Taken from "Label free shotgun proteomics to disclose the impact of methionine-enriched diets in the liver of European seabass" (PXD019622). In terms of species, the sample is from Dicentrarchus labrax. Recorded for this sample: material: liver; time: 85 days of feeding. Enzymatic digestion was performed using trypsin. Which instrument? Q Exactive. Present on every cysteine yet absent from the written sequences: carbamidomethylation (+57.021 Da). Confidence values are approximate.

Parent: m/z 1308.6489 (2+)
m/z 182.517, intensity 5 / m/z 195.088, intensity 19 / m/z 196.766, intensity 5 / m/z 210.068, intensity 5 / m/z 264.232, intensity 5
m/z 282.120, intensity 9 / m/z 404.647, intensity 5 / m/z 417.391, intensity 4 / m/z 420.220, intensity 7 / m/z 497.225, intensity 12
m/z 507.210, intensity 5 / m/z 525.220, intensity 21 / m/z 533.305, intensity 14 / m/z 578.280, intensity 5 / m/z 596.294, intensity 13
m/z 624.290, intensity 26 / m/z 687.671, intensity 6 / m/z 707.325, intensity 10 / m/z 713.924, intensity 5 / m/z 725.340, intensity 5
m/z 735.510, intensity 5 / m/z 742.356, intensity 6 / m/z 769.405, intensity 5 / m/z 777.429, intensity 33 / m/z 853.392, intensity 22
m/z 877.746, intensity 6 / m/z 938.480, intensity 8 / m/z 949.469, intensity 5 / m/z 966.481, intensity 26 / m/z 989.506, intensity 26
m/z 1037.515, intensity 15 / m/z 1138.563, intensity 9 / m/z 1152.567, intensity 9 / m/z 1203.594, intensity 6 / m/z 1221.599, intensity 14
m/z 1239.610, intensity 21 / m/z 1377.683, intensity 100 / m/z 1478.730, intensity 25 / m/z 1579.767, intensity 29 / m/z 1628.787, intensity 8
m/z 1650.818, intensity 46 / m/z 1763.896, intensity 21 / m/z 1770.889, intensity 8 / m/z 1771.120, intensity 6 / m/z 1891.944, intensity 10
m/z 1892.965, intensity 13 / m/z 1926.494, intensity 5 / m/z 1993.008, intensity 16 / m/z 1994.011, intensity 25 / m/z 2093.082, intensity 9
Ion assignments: 195.09: b2, 282.12: b3, 420.22: y4, 497.23: a5, 507.21: b5-H2O, 525.22: b5, 533.31: y5, 596.29: a6, 624.29: b6, 707.33: b7-H2O, 725.34: b7, 777.43: y7, 853.39: b8, 938.48: a9, 966.48: b9, 989.51: y9, 1037.52: b10, 1138.56: b11, 1152.57: y10, 1221.60: b23^2+, 1239.61: b12, 1377.68: y12, 1478.73: y13, 1579.77: y14, 1650.82: y15, 1763.90: y16, 1891.94: y17, 1993.01: y18, 1994.01: y18 iso1
Call: GHSGWVTQIATTPQYPDMILSASR, probability 99%
Monoisotopic mass: 2615.2802 Da | Error: +1.2 ppm | Cleavages seen: 16 of 23 | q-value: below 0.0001